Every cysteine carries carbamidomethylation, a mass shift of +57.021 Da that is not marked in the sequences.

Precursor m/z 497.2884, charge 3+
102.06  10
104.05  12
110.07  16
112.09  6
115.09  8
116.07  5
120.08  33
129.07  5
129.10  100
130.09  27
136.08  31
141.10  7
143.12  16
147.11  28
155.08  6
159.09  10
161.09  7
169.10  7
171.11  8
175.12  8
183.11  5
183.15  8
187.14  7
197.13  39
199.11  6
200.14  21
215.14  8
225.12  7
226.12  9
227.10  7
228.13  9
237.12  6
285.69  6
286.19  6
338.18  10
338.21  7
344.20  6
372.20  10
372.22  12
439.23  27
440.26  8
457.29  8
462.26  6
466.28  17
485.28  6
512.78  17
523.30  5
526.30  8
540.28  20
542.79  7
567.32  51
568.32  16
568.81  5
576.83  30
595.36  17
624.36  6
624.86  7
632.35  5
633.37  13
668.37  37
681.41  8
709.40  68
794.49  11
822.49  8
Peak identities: immonium R-NH3 (112.09), y(1)-H2O (129.10), y(1)-NH3 (130.09), immonium Y (136.08), y(1) (147.11), internal-LT-CO (187.14), a(2) (197.13), internal-NL-CO (200.14), internal-LT (215.14), b(2) (225.12), internal-NL (228.13), y(2)-NH3 (286.19), b(3) (338.21), internal-TRN (372.20), y(3) (466.28), internal-LTRN (485.28), y(8)^2 (526.30), y(4) (567.32), y(9)^2 (576.83), b(5) (595.36), y(10)-NH3^2 (624.86), y(10)^2 (633.37), y(5) (668.37), a(6) (681.41), b(6) (709.40), a(7) (794.49), b(7) (822.49)
Match: (pyro)-QLLTRNLTTYRK
Conf.: 99%
Alternative assignments: -
Modifications: cyclisation to pyroglutamate on the N-terminus | Formula: C66H112N20O19 | Intensity explained: 62% | Backbone bonds with an ion: 9 of 11 | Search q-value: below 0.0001 | Protein: Coronin-2A (Coro2a, Q8C0P5) | Species: Mus musculus | Observed mass: 1488.843 Da | Residues the ladder does not order: Q1-L2, Y10-R11

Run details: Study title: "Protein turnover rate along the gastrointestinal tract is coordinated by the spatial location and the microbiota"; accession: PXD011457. The sample material stems from Mus musculus. Epithelial cells were lysed in boiling SDS buffer, digested with LysC by FASP and fractionated by SAX into pH fractions. Mucus samples were prepared by FASP with guanidinium chloride. Analysis was by nanoLC-MS/MS on a Q Exactive. Sample details: fraction: SAX fraction pH 11. MS/MS fragmentation: HCD.